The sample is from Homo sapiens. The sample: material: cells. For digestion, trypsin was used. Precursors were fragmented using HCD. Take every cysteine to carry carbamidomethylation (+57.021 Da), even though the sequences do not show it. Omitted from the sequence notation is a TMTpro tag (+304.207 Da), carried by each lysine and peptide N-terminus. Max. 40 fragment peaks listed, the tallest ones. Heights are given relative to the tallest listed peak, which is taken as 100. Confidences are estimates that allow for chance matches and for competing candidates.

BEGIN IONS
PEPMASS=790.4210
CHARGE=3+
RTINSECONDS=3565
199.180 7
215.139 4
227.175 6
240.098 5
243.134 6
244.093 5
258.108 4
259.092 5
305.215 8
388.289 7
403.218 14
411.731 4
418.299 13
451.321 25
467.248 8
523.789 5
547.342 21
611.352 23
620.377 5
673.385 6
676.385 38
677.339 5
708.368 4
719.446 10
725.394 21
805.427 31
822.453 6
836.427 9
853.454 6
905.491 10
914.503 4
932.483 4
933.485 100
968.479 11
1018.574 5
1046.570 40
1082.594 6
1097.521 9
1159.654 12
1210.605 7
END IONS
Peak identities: 199.180 int. II-CO | 215.139 int. LE-CO | 227.175 int. II | 240.098 int. EQ-H2O | 243.134 int. LE | 244.093 int. DQ | 258.108 int. EQ | 259.092 int. EE | 305.215 tag ion | 418.299 b1 | 451.321 y1 | 547.342 b2 | 611.352 y2 | 676.385 b3 | 708.368 y3-NH3 | 725.394 y3 | 805.427 b4 | 836.427 y4-NH3 | 853.454 y4 | 905.491 a5 | 933.485 b5 | 968.479 y5 | 1018.574 a6 | 1046.570 b6 | 1097.521 y6 | 1159.654 b7 | 1210.605 y7
Best match: LEEEQIILEDQNCK, probability 0.99
Modifications: only the fixed ones | Mass error: -1.2 ppm | Share of listed intensity explained: 84% | Cleavages seen: 13 of 13 | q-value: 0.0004 | Taxon: Homo sapiens | Neutral mass: 2368.241 Da | Residues the ladder does not order: none